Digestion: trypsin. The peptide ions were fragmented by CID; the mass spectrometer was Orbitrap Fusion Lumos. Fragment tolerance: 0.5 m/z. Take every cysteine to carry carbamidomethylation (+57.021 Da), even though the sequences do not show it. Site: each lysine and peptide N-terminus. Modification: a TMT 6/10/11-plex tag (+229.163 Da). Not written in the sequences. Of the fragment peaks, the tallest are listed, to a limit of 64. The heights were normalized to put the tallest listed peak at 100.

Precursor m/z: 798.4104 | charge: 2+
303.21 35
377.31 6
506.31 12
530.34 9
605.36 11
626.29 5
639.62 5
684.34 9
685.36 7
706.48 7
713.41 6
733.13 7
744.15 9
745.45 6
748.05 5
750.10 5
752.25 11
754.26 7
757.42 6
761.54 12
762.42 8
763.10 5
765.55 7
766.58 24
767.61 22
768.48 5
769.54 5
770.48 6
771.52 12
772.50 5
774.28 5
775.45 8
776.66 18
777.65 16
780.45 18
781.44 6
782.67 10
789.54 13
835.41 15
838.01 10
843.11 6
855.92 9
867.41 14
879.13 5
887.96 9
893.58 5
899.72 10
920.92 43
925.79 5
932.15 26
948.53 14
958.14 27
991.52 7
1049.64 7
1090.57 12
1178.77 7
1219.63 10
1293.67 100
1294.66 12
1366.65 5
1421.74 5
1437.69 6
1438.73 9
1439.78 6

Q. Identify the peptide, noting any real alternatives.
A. FEVTELTEDQR - 99%

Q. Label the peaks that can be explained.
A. 303.21: y(2); 377.31: b(1); 506.31: b(2); 530.34: y(4)-NH3; 605.36: b(3); 706.48: b(4); 761.54: y(6); 762.42: y(6) isotope; 789.54: precursor-H2O++; 835.41: b(5); 948.53: b(6); 991.52: y(8); 1049.64: b(7); 1090.57: y(9); 1178.77: b(8); 1219.63: y(10); 1293.67: b(9); 1294.66: b(9) isotope; 1421.74: b(10)

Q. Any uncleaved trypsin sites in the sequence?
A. It has none.

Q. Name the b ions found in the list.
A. b1, b2, b3, b4, b5, b6, b7, b8, b9 and b10.